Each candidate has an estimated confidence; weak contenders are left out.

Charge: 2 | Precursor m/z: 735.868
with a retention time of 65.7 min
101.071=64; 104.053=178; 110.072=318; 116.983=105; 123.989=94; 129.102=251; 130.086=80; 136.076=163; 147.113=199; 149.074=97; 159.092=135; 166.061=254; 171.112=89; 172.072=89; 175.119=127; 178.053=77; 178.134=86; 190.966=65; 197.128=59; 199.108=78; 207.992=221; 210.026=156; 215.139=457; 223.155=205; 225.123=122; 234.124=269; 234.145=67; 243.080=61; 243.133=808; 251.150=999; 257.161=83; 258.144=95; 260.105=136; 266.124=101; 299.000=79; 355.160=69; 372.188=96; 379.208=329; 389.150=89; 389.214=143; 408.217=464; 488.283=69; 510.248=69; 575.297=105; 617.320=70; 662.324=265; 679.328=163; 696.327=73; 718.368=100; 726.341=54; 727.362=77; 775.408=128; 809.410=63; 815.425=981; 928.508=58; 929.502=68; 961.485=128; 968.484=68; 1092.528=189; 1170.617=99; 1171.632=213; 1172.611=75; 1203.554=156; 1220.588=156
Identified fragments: {"147.11": "y1 +K", "389.21": "y3 +NQ", "575.30": "y4 +W", "662.32": "y5 +S", "775.41": "y6 +L", "961.49": "y7 +W", "1092.53": "y8 +M", "1220.59": "y9 +Q", "679.33": "y10^2+ +H", "251.15": "b2 +LH", "379.21": "b3 +Q", "510.25": "b4 +M", "696.33": "b5 +W", "809.41": "b6 +L", "129.10": "y1-H2O", "130.09": "y1-NH3", "257.16": "y2-H2O", "258.14": "y2-NH3", "372.19": "y3-NH3", "1203.55": "y9-NH3", "223.16": "a2", "101.07": "immonium Q", "104.05": "immonium M", "110.07": "immonium H", "159.09": "immonium W"}
Top candidate: LHQMWLSWNQK
Reliability: 0.99
Competing matches: none
PTMs: none; Molecular formula: C68H99N19O16S; Calculated mass: 1469.7238 Da

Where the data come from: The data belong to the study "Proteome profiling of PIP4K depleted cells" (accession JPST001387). Biological source: Homo sapiens. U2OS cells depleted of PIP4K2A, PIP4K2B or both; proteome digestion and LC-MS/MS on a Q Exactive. Experimental condition: strain: U2OS; material: cells. Enzyme used for proteolysis: trypsin. Note that the instrument was Q Exactive.